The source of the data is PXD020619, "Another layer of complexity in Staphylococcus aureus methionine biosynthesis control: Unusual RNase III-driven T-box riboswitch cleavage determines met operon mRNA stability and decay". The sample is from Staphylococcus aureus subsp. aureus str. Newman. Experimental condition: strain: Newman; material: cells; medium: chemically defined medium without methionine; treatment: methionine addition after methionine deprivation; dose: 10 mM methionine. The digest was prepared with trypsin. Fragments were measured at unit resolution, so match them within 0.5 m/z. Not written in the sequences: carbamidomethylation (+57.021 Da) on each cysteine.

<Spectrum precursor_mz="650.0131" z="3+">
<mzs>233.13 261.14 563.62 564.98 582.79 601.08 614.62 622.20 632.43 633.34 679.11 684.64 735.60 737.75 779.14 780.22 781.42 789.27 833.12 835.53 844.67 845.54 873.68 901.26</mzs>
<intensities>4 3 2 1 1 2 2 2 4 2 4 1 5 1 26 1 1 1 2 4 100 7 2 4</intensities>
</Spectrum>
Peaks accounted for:
ion	m/z
y11 2+	614.62
y12 2+	679.11
y13 2+	735.60
y14 2+	779.14
y15 2+	844.67
b2	261.14
y15-H2O 2+	835.53
a2	233.13
Candidate: FLMSLEDAVELVVHAFK [fairly confident, 90%]
Modified residues: none
Chemical formula: C91H142N20O25S
Monoisotopic mass: 1947.0176 Da
Matched intensity: 81%
Source protein: UDP-glucose 4-epimerase (capE, A0A0H3K6B9)
Protein's organism: Staphylococcus aureus
Precursor neutral mass: 1947.017 Da
Order not shown by the fragments: F1-L2, D7-K17